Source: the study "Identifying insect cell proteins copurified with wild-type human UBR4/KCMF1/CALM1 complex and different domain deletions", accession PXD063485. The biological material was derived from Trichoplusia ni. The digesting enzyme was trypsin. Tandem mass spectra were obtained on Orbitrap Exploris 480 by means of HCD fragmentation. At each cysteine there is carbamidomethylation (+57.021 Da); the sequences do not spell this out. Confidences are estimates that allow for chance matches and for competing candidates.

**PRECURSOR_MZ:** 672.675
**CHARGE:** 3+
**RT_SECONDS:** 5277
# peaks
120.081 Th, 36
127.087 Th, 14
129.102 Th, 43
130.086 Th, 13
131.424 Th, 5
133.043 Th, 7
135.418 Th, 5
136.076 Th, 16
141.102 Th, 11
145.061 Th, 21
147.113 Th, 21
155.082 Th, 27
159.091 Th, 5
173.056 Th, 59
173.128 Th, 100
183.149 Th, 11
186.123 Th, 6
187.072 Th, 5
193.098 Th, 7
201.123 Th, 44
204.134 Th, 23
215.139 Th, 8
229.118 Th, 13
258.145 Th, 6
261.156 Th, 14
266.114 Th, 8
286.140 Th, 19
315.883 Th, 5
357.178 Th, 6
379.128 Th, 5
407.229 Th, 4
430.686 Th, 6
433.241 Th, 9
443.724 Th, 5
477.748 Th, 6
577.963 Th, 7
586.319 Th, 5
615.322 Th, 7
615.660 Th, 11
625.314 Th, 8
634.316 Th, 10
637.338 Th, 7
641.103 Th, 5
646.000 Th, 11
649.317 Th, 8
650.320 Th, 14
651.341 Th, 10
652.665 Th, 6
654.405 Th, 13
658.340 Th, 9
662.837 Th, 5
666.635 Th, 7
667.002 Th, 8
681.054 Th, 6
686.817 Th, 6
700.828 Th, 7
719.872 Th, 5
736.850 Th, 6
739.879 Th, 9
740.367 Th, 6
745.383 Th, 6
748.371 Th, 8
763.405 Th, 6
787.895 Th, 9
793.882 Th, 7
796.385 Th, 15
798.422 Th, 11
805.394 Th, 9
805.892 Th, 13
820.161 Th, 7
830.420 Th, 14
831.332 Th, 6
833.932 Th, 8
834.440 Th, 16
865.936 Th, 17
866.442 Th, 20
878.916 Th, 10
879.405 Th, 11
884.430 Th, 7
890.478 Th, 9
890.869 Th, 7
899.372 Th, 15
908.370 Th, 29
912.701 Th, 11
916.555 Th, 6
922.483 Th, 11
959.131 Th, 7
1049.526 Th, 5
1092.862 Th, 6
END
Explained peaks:
147.113,y1+
407.229,y3+
650.320,y5+
443.724,y7++
830.420,y14++
865.936,y15++
922.483,y16++
615.322,y16+++
173.056,b1+
286.140,b2+
357.178,b3+
634.316,b11++
748.371,b13++
805.394,b14++
878.916,b15++
129.102,y1-H2O+
130.086,y1-NH3+
586.319,y5-CH4SO+
736.850,y12-NH3++
798.422,y14-CH4SO++
890.478,y16-CH4SO++
625.314,b11-H2O++
796.385,b14-H2O++
145.061,a1+
258.145,a2+
651.341,precursor-CH4SO+++
667.002,precursor-NH3+++
133.043,imm C(cam)
615.660,y16+++ M+1
805.892,b14++ M+1
866.442,y15++ M+1
Likeliest peptide: [+43.0058]-ELAAVRTVCSHVENM[+15.9949]IK (90%)
PTMs: carbamylation on the N-terminus and oxidation on M15 | Theoretical neutral mass: 2014.9928 Da | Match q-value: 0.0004 | Neutral mass: 2015.003 Da | Stretches of unproven order: A4-S10